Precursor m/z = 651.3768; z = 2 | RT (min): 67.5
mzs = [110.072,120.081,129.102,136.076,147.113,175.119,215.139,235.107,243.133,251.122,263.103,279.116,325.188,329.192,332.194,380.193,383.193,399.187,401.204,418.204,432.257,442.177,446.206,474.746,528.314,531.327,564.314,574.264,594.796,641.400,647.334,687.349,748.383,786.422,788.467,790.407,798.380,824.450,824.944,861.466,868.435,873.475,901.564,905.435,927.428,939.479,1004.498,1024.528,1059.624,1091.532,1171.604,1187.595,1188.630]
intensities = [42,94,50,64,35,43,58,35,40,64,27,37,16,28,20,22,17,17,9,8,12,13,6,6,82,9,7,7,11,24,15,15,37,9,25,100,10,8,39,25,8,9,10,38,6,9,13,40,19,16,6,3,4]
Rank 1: IEGTLFLPVQGK, probability 99%
Modified residues: none | Chemical formula: C61H100N14O17 | Theoretical neutral mass: 1300.7391 Da | Precursor error: -0.0 ppm | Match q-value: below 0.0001 | Protein's organism: Mus musculus
Peak identities: 120.08 [imm F], 129.10 [y1-H2O], 147.11 [y1], 215.14 [a2], 243.13 [b2], 325.19 [internal PVQ], 332.19 [y3], 383.19 [b4-H2O], 401.20 [b4], 528.31 [y5], 641.40 [y6], 788.47 [y7], 901.56 [y8], 1059.62 [y10]
Probably co-isolated: MFYLTTELER, charge 2, m/z 651.82; its peaks: 175.12 [y1], 279.12 [b2], 442.18 [b3], 647.33 [y5], 748.38 [y6], 861.47 [y7], 1024.53 [y8], 1171.60 [y9]

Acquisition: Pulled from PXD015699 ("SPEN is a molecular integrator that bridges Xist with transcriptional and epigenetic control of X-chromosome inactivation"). Organism of origin: Mus musculus. Experimental condition: material: nuclear extract; extract: GFP-trap immunoprecipitate. The protein sample was treated with trypsin for digestion. Data were collected with HCD fragmentation on Q Exactive HF-X.